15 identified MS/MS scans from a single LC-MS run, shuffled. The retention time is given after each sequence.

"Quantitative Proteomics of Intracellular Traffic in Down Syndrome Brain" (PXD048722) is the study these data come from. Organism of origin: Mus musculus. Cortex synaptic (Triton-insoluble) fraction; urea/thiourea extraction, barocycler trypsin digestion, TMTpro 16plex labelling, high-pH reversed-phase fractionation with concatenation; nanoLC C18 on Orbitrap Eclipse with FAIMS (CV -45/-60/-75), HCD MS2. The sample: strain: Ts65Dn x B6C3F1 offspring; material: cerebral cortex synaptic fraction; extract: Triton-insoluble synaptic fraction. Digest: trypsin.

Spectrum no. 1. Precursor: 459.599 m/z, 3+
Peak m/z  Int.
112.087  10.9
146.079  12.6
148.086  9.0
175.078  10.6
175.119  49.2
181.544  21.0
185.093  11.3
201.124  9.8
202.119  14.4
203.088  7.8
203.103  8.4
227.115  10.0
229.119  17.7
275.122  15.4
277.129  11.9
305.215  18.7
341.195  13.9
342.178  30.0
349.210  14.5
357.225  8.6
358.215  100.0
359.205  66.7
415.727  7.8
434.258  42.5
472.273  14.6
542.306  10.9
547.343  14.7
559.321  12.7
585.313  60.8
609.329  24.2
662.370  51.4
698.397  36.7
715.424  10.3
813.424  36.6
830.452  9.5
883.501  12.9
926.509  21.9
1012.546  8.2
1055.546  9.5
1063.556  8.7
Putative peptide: (tmtpro)-EIDLSRPSR
Conf.: high, 99%
Next best: -
Fragment assignments:
112.087  imm(R-NH3)
175.119  y1
185.093  internal PS
201.124  internal LS
229.119  internal ID
305.215  whole tag
341.195  y3-H2O
342.178  y3-NH3
349.210  y6-H2O^2+
357.225  internal LSR
358.215  y6^2+
359.205  y3
415.727  y7^2+
434.258  b1
472.273  y8^2+
547.343  b2
585.313  y5-NH3
662.370  b3
698.397  y6-NH3
715.424  y6
813.424  y7-NH3
830.452  y7
926.509  y8-NH3
Elution time: 63.1 minutes

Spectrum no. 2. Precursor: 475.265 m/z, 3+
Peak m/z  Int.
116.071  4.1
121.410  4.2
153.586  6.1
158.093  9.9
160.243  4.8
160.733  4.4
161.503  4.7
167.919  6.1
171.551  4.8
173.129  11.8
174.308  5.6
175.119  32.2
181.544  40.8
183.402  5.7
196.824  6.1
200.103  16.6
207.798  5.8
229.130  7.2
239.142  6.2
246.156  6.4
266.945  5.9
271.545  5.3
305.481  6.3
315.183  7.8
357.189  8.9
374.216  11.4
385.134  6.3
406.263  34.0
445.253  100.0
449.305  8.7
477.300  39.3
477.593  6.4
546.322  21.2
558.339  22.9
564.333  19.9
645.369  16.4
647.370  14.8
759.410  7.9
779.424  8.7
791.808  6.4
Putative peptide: (tmtpro)-TASTNSIAQAR
Conf.: high, 99%
Next best: -
Fragment assignments:
158.093  y1-NH3
175.119  y1
200.103  internal AQ
229.130  y2-NH3
246.156  y2
357.189  y3-NH3
374.216  y3
406.263  b1
445.253  y4
449.305  a2
477.300  b2
546.322  b3-H2O
558.339  y5
564.333  b3
645.369  y6
647.370  b4-H2O
759.410  y7
779.424  b5
Elution time: 41.9 minutes

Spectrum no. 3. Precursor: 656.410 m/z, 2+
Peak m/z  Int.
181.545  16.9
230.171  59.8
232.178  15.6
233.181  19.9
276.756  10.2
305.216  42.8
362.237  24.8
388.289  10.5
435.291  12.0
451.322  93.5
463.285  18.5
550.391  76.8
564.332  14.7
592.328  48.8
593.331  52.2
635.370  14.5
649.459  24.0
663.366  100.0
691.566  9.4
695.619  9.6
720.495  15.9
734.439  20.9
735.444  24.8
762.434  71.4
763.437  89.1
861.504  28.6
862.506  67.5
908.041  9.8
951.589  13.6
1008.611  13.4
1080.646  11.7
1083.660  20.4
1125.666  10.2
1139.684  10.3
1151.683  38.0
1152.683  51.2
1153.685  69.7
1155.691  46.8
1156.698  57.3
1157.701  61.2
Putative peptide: (tmtpro)-GTEAVVK(tmtpro)
Conf.: high, 99%
Next best: -
Fragment assignments:
305.216  whole tag
362.237  b1
435.291  a2
451.322  y1
463.285  b2
550.391  y2
564.332  a3
592.328  b3
635.370  a4
649.459  y3
663.366  b4
720.495  y4
734.439  a5
762.434  b5
861.504  b6
Elution time: 70.4 minutes

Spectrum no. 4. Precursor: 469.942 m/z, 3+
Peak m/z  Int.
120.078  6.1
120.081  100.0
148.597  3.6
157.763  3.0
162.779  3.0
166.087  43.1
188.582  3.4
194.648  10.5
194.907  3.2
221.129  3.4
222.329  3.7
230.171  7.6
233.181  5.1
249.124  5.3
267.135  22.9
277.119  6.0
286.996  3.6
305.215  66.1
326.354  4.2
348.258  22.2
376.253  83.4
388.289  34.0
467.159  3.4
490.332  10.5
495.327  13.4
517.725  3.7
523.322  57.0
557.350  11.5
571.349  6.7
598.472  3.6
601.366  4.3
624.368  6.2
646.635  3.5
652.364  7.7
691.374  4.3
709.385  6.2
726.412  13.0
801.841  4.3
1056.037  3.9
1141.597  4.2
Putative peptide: (tmtpro)-AFEGK(tmtpro)TF
Conf.: high, 99%
Next best: -
Fragment assignments:
120.081  imm(F)
166.087  y1
249.124  y2-H2O
267.135  y2
277.119  internal FE
305.215  whole tag
348.258  a1
376.253  b1
490.332  internal GK(tmtpro)
495.327  a2
523.322  b2
571.349  b5^2+
624.368  a3
652.364  b3
691.374  b4-H2O
709.385  b4
Elution time: 123.9 minutes

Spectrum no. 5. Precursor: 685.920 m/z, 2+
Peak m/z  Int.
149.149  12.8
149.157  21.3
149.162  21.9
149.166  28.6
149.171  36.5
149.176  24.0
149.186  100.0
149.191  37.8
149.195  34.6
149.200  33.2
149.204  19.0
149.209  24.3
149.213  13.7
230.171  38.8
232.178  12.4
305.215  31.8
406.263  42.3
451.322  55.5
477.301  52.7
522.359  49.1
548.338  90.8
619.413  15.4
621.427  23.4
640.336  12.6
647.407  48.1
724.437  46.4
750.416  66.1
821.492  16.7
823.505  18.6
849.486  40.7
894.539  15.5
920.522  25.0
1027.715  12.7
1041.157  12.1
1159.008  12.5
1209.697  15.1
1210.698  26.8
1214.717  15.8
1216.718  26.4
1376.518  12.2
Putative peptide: (tmtpro)-TAAVCVAK(tmtpro)
Conf.: high, 99%
Next best: -
Fragment assignments:
305.215  whole tag
406.263  b1
451.322  y1
477.301  b2
522.359  y2
548.338  b3
619.413  a4
621.427  y3
647.407  b4
724.437  y4
750.416  b5
821.492  a6
823.505  y5
849.486  b6
894.539  y6
920.522  b7
Elution time: 105.3 minutes

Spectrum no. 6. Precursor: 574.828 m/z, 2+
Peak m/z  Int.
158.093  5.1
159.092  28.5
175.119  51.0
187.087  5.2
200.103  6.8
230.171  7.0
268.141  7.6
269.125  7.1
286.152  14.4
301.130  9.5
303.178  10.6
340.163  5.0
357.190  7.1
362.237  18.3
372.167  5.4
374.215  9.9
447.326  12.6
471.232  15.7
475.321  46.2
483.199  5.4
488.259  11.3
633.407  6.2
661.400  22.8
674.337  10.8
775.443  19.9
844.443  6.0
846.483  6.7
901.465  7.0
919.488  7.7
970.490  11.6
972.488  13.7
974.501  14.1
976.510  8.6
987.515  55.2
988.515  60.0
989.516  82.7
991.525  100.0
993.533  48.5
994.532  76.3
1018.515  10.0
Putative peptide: (tmtpro)-GLWNAQR
Conf.: high, 99%
Next best: -
Fragment assignments:
158.093  y1-NH3
159.092  imm(W)
175.119  y1
286.152  y2-NH3
303.178  y2
357.190  y3-NH3
362.237  b1
372.167  internal WNA
374.215  y3
447.326  a2
471.232  y4-NH3
475.321  b2
488.259  y4
633.407  a3
661.400  b3
674.337  y5
775.443  b4
846.483  b5
Elution time: 83.3 minutes

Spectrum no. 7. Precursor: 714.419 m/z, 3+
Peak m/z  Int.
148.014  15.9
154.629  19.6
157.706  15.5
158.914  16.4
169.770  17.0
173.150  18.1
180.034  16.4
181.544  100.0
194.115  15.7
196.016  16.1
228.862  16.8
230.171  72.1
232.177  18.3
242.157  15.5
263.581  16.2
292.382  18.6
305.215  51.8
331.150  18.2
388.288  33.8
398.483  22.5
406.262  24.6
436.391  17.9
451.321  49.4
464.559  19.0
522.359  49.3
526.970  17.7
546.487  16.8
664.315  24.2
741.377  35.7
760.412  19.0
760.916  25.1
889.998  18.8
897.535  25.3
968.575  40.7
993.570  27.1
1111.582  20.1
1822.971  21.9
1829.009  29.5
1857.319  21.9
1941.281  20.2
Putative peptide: (tmtpro)-TYGDK(tmtpro)AFEVAK(tmtpro)
Conf.: high, 99%
Next best: -
Fragment assignments:
305.215  whole tag
406.262  b1
451.321  y1
522.359  y2
741.377  b4
760.916  b8^2+
897.535  y5
968.575  y6
Elution time: 114.4 minutes

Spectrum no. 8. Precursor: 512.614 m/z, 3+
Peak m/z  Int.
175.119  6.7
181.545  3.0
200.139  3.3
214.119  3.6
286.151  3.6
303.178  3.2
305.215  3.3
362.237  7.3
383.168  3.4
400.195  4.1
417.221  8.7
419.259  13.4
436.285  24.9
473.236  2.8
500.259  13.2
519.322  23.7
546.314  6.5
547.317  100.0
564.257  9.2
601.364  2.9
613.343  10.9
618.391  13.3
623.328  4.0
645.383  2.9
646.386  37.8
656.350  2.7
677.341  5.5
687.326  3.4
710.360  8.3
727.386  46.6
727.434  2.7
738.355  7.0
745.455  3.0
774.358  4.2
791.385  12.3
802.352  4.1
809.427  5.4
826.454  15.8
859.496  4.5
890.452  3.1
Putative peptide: (tmtpro)-GGQVVNLM(ox)NQR
Conf.: high, 99%
Next best: -
Fragment assignments:
175.119  y1
214.119  internal VN
286.151  y2-NH3
303.178  y2
305.215  whole tag
362.237  b1
400.195  y3-NH3
417.221  y3
419.259  b2
500.259  y4-CH4SO
519.322  a3
547.317  b3
564.257  y4
613.343  y5-CH4SO
618.391  a4
646.386  b4
677.341  y5
727.386  y6-CH4SO
745.455  b5
774.358  y6-NH3
791.385  y6
826.454  y7-CH4SO
859.496  b6
890.452  y7
Elution time: 65.1 minutes

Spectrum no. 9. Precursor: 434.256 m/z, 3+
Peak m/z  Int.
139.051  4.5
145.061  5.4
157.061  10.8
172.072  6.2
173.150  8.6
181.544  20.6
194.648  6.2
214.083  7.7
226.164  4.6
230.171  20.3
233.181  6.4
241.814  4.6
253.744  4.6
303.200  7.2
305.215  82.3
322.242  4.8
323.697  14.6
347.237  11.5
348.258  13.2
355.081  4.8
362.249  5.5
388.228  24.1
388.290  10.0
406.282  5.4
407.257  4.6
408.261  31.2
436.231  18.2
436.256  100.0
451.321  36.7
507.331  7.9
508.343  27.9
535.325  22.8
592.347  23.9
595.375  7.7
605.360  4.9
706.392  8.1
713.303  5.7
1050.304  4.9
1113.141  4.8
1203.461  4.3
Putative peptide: (tmtpro)-MVGNSGK(tmtpro)
Conf.: high, 99%
Next best: -
Fragment assignments:
145.061  internal SG
172.072  internal GN
226.164  y1^2+
305.215  whole tag
408.261  a1
436.256  b1
451.321  y1
507.331  a2
508.343  y2
535.325  b2
592.347  b3
595.375  y3
706.392  b4
Elution time: 61.7 minutes

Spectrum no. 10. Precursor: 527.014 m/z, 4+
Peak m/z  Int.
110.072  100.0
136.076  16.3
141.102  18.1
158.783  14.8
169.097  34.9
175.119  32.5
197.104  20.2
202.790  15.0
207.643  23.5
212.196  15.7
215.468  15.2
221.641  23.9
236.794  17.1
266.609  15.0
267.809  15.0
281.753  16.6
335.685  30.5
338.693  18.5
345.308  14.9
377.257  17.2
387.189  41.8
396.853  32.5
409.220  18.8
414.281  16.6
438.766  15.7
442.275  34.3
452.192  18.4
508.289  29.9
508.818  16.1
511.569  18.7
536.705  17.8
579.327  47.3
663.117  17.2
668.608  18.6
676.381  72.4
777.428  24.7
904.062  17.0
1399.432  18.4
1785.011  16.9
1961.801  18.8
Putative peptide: (tmtpro)-HNNCM(ox)ASHLTPAVYAR
Conf.: high, 99%
Next best: -
Fragment assignments:
110.072  imm(H)
136.076  imm(Y)
141.102  internal PA-CO
169.097  internal PA
175.119  y1
221.641  b1^2+
335.685  b3^2+
338.693  y6^2+
387.189  b4^2+
409.220  y3
414.281  a1
442.275  b1
452.192  b5-NH3^2+
508.289  y4
579.327  y5
676.381  y6
777.428  y7
Elution time: 66.3 minutes

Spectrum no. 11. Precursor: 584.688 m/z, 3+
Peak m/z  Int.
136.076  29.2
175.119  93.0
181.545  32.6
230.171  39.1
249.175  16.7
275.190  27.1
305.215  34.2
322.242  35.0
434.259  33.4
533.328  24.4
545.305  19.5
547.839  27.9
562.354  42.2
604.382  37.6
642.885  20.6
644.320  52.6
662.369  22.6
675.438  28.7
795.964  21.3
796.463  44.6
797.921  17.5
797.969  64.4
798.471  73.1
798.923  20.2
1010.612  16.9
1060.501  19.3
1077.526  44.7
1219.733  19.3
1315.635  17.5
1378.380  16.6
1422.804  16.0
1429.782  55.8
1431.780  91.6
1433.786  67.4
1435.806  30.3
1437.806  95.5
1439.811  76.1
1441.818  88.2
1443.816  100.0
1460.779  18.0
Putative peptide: (tmtpro)-EVEK(tmtpro)LIQER
Conf.: high, 98%
Next best: -
Fragment assignments:
175.119  y1
305.215  whole tag
434.259  b1
533.328  b2
545.305  y4
547.839  b4^2+
604.382  b5^2+
662.369  b3
1219.733  y7
Elution time: 109.5 minutes

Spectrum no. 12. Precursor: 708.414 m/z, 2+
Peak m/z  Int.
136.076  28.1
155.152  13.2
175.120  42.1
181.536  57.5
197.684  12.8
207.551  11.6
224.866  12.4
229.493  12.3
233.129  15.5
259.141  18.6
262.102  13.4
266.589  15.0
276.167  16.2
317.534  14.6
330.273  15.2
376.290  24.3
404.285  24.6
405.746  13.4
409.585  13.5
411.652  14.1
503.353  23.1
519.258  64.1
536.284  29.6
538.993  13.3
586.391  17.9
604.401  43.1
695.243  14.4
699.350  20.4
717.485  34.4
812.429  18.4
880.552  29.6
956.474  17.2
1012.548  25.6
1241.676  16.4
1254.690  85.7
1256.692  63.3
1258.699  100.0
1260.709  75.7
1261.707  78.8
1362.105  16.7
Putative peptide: (tmtpro)-VVTLYPYTR
Conf.: high, 99%
Next best: -
Fragment assignments:
136.076  imm(Y)
175.120  y1
259.141  y2-NH3
276.167  y2
376.290  a1
404.285  b1
503.353  b2
519.258  y4-NH3
536.284  y4
586.391  b3-H2O
604.401  b3
699.350  y5
717.485  b4
812.429  y6
880.552  b5
1012.548  y8
Elution time: 134.0 minutes

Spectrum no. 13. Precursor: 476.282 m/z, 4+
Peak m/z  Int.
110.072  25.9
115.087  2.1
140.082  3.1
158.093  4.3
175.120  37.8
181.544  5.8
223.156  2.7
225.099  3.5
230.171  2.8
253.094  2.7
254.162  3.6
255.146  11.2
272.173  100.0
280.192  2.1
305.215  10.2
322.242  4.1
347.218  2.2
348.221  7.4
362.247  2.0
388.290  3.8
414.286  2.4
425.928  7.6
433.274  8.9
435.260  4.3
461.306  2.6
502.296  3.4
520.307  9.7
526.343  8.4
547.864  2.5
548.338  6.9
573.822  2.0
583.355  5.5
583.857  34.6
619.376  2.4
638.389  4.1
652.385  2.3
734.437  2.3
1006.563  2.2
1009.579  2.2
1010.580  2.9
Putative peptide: (tmtpro)-QSVK(tmtpro)DHIVDPR
Conf.: high, 99%
Next best: -
Fragment assignments:
110.072  imm(H)
158.093  y1-NH3
175.120  y1
225.099  internal DH-CO
253.094  internal DH
254.162  y2-H2O
255.146  y2-NH3
272.173  y2
305.215  whole tag
433.274  b1
435.260  b6^3+
502.296  b2-H2O
520.307  b2
526.343  b4^2+
548.338  internal K(tmtpro)D
583.857  b5^2+
619.376  b3
652.385  b6^2+
734.437  internal SVK(tmtpro)D
Elution time: 68.6 minutes

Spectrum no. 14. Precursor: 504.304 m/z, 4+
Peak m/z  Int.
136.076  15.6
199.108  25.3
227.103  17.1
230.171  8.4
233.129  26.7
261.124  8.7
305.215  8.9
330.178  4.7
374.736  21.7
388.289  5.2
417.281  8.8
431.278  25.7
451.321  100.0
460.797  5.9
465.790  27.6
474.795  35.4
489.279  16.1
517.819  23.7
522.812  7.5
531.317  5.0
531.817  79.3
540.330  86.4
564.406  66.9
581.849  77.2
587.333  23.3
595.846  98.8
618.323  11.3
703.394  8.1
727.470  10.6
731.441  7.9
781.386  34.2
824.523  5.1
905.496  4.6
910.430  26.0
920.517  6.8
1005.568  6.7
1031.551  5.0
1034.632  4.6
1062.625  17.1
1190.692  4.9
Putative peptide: (tmtpro)-SRVTLSNQPYIK(tmtpro)
Conf.: high, 99%
Next best: -
Fragment assignments:
136.076  imm(Y)
233.129  internal PY-CO
261.124  internal PY
305.215  whole tag
374.736  b4^2+
431.278  b5^2+
451.321  y1
465.790  b6-H2O^2+
474.795  b6^2+
522.812  b7-H2O^2+
531.817  b7^2+
564.406  y2
587.333  b8-NH3^2+
595.846  b8^2+
727.470  y3
731.441  b4-NH3
824.523  y4
1034.632  a7
1062.625  b7
1190.692  b8
Elution time: 95.3 minutes

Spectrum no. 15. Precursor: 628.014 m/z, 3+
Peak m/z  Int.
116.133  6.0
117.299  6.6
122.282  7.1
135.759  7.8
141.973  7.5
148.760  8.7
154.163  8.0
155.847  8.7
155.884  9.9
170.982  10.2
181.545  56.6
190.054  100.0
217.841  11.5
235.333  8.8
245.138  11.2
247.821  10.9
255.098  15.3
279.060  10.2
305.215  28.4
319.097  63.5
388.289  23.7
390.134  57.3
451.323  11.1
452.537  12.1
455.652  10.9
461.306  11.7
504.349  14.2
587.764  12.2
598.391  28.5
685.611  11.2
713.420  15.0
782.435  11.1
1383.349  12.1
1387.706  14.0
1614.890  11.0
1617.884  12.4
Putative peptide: (ac)-M(ox)EAIAK(tmtpro)YDFK(tmtpro)
Conf.: high, 99%
Next best: -
Fragment assignments:
190.054  b1
255.098  b2-CH4SO
305.215  whole tag
319.097  b2
390.134  b3
451.323  y1
504.349  internal AK(tmtpro)
598.391  y2
713.420  y3
782.435  internal AK(tmtpro)YD
Elution time: 135.3 minutes